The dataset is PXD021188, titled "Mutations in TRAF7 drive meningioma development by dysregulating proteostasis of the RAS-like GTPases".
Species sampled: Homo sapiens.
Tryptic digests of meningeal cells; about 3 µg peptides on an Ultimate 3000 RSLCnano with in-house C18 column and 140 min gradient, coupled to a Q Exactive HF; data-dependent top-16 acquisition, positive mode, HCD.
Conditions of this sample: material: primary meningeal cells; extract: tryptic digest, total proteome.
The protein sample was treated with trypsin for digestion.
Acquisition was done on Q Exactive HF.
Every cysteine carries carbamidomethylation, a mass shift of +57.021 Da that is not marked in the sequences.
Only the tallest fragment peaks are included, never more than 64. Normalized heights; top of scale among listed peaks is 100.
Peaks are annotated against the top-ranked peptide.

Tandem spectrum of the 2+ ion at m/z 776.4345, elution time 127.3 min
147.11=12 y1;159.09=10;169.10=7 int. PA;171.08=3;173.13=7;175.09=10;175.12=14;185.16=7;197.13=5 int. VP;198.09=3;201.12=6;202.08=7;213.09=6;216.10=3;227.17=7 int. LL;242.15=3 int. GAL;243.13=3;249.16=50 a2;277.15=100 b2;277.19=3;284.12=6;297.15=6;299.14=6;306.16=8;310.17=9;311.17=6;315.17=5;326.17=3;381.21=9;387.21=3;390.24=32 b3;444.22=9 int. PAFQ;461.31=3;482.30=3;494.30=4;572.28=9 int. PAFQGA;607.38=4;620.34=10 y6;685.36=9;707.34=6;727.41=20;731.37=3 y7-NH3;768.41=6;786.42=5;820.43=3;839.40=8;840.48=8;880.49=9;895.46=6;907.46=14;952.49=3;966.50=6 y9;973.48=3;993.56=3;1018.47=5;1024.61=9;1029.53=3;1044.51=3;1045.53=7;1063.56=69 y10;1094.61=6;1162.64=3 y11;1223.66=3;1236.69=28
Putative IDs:
- YLLVPAFQGALTMK (high, 99%)
Calculated mass: 1550.8531 Da
Mass error: +0.9 ppm
Intensity explained: 50%
Cleavages seen: 6 of 13
Neutral mass: 1550.854 Da